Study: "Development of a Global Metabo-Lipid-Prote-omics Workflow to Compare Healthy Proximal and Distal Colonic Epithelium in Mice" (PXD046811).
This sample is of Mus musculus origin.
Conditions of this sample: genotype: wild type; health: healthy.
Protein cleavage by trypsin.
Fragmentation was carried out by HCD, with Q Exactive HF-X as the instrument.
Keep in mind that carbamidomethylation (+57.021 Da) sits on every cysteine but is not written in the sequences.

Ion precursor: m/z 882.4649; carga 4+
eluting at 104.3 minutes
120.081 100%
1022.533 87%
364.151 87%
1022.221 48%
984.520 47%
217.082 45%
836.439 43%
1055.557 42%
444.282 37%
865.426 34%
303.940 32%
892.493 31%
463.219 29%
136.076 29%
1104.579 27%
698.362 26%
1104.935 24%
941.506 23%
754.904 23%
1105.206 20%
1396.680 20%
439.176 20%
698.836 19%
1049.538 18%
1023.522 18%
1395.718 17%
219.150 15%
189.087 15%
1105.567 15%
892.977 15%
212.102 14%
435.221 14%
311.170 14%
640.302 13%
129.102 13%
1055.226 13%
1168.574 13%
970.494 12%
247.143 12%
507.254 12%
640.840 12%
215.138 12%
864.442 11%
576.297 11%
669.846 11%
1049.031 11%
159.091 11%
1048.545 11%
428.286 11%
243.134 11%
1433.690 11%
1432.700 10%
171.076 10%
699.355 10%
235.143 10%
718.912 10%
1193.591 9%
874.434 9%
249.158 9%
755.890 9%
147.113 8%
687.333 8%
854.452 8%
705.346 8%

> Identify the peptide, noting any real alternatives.
TDFVLEFPRPVMPNVIYIGGINCHQGKPLSK (confidence 0.99)

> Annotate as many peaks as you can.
{"y1": 147.113, "y4": 444.282, "y12(2+)": 669.846, "y13": 1395.718, "y13(2+)": 698.362, "y14(2+)": 754.904, "y15(2+)": 836.439, "y16(2+)": 892.977, "y25(3+)": 941.506, "y26(3+)": 984.520, "y27(3+)": 1022.221, "b2": 217.082, "b3": 364.151, "b4": 463.219, "b5": 576.297, "b6": 705.346, "b9": 1105.567, "y1-H2O": 129.102, "y20-H2O(2+)": 1104.579, "b6-H2O": 687.333, "a2": 189.087, "a4": 435.221, "int. PN": 212.102, "int. LE-CO": 215.138, "int. FV-CO": 219.150, "int. LE": 243.134, "int. FV": 247.143, "int. PNV": 311.170, "imm F": 120.081, "imm Y": 136.076}

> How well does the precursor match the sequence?
Calc. m/z 882.4639, error +1.1 ppm.

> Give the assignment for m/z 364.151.
m/z 364.151 is b3: the first 3 residues (TDF), charge 1+.